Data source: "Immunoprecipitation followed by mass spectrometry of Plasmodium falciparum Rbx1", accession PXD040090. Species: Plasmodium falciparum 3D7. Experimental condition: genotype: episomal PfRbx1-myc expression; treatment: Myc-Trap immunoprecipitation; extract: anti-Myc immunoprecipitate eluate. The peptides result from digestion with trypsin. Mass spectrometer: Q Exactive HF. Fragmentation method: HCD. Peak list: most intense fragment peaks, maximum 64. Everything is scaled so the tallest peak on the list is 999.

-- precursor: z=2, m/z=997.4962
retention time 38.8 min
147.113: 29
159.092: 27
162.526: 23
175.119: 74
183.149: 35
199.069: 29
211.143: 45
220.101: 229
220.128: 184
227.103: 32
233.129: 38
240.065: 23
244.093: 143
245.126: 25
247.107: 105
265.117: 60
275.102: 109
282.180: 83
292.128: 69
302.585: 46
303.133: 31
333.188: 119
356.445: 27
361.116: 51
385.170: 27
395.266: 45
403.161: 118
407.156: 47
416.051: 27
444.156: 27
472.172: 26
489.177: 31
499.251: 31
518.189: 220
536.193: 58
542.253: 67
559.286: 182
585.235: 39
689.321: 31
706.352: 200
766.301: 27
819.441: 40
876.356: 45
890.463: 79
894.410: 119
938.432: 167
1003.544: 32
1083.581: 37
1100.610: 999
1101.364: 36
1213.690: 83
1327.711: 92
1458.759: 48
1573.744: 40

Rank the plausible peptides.
EYQDMNIPLAIFPEGTR 0.90

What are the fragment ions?
175.119: y1
183.149: int IP-CO
211.143: int IP
227.103: int PE
244.093: int QD
245.126: int FP
265.117: a2
275.102: b2-H2O
282.180: int PLA
292.128: int YQ
333.188: y3
361.116: int DMN
385.170: int PEGT
395.266: int IPLA
403.161: b3-H2O
407.156: int YQD
489.177: int QDMN
518.189: b4-H2O
536.193: b4
542.253: y5-NH3
559.286: y5
689.321: y6-NH3
706.352: y6
819.441: y7
876.356: b7-H2O
890.463: y8
1003.544: y9
1083.581: y10-NH3
1100.610: y10
1213.690: y11
1327.711: y12
1458.759: y13

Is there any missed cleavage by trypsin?
No missed sites.

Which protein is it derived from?
1-acyl-sn-glycerol-3-phosphate acyltransferase, putative (PF3D7_1444300, Q8IL28), residues 172 to 188.

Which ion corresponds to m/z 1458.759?
Assignment for m/z 1458.759: y13, i.e. the last 13 residues (MNIPLAIFPEGTR), charge 1+.